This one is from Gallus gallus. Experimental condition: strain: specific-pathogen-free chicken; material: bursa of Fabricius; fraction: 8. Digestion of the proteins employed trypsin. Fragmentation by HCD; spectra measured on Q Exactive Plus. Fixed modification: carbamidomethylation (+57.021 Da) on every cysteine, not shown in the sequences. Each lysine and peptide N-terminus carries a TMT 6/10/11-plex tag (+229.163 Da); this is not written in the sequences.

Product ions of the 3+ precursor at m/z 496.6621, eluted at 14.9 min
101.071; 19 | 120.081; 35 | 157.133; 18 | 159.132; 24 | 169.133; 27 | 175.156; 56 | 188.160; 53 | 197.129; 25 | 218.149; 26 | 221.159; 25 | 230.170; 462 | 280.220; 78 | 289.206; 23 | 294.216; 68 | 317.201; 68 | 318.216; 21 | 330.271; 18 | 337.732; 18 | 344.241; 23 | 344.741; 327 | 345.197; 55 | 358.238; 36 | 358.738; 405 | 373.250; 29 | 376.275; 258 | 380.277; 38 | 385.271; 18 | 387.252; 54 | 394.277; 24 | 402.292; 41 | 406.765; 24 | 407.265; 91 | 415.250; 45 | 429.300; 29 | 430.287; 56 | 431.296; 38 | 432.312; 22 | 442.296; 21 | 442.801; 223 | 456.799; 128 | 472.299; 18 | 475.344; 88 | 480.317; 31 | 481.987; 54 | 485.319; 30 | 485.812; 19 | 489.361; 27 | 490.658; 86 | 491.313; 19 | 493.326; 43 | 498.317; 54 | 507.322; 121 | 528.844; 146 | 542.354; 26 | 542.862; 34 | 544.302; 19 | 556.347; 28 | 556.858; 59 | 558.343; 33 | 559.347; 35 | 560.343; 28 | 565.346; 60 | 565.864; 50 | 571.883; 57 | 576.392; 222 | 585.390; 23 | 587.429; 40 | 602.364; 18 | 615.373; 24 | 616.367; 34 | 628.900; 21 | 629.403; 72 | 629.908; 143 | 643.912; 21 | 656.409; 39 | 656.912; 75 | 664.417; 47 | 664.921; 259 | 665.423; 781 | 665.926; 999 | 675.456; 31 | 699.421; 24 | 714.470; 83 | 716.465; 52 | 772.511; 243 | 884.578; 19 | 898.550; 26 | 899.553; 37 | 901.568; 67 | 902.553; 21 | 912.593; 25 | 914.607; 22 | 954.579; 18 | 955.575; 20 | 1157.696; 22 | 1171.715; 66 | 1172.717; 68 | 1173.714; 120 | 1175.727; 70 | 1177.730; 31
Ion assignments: y(1) +K = 376.275, y(2) +V = 475.344, y(3) +T = 576.392, y(4) +V = 675.456, y(5) +P = 772.511, y(6) +E = 901.568, b(1) +K = 587.429, b(1)++ = 294.216, b(2) +E = 716.465, b(2)++ = 358.738, b(3)++ +P = 407.265, b(4) +V = 912.593, b(4)++ = 456.799, b(5)++ +T = 507.322, b(6)++ +V = 556.858, b(5)-H2O++ = 498.317, precursor-H2O+++ = 490.658, whole tag = 230.170
Best hit: KEPVTVK
Assignment confidence: very strong, 99%
Modifications: only the fixed ones
Formula: C60[13C]12H125N12[15N]3O17
Theoretical neutral mass: 1486.9691 Da
Precursor error: -3.1 ppm
Share of listed intensity explained: 31%
Bonds covered: 6 of 6
Protein: Bromodomain containing 4 (BRD4, A0A8V0XER3)
Species: Gallus gallus
Observed mass: 1486.964 Da
Residues whose order the peaks leave open: none